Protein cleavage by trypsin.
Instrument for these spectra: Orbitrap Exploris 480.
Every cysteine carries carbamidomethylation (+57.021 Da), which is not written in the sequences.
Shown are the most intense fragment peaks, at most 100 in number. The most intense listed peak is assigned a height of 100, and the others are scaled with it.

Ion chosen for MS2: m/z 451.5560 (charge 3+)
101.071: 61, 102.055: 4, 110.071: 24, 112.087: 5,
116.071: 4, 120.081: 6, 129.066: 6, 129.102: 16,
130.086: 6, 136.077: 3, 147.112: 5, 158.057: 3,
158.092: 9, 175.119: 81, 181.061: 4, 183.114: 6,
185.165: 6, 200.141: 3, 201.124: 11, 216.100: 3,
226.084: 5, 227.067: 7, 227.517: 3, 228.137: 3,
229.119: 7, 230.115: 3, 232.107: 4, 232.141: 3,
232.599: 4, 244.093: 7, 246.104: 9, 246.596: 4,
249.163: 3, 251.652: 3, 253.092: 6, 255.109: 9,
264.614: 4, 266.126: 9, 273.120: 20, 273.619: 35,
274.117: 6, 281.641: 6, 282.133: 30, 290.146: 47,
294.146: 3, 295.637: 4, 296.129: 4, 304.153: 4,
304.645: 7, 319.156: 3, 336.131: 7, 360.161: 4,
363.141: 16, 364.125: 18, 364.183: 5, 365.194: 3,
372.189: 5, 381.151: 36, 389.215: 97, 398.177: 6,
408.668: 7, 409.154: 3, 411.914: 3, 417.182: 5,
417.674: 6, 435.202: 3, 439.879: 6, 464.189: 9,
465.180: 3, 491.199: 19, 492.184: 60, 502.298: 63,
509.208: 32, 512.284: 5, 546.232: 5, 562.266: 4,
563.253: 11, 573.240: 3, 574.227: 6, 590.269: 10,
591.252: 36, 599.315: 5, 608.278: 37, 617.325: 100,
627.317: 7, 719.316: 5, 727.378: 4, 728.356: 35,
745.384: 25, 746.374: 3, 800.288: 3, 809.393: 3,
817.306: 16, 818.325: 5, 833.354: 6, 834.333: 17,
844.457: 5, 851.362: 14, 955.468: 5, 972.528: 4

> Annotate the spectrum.
y1 = 175.119 | y2 = 290.146 | y3 = 389.215 | y4 = 502.298 | y4²⁺ = 251.652 | y5 = 617.325 | y6 = 745.384 | y7 = 844.457 | b2 = 244.093 | b3 = 381.151 | b4 = 509.208 | b4²⁺ = 255.109 | b5 = 608.278 | b5²⁺ = 304.645 | b7 = 851.362 | y1-NH3 = 158.092 | y2-NH3 = 273.120 | y3-NH3 = 372.189 | y5-H2O = 599.315 | y6-H2O = 727.378 | y6-NH3 = 728.356 | b2-H2O = 226.084 | b2-NH3 = 227.067 | b3-H2O = 363.141 | b3-NH3 = 364.125 | b4-H2O = 491.199 | b4-NH3 = 492.184 | b4-H2O²⁺ = 246.104 | b4-NH3²⁺ = 246.596 | b5-H2O = 590.269 | b5-NH3 = 591.252 | b5-H2O²⁺ = 295.637 | b5-NH3²⁺ = 296.129 | b6-NH3 = 719.316 | b6-NH3²⁺ = 360.161 | b7-H2O = 833.354 | b7-NH3 = 834.333 | b7-H2O²⁺ = 417.182 | b7-NH3²⁺ = 417.674 | a1 = 101.071 | a2 = 216.100 | int. DL-CO = 201.124 | int. DL = 229.119 | int. DH = 253.092 | int. HQ = 266.126 | int. HQV = 365.194 | immonium H = 110.071 | immonium R-NH3 = 112.087

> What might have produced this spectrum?
QDHQVQDLVDR (99%)

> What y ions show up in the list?
y1, y2, y3, y4, y5, y6 and y7.

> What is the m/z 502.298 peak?
m/z 502.298 represents y4, namely the last 4 residues (LVDR), charge 1+.

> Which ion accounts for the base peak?
What appears at m/z 617.325 is y5, namely the last 5 residues (DLVDR), charge 1+.

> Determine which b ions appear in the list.
b2, b3, b4, b5 and b7.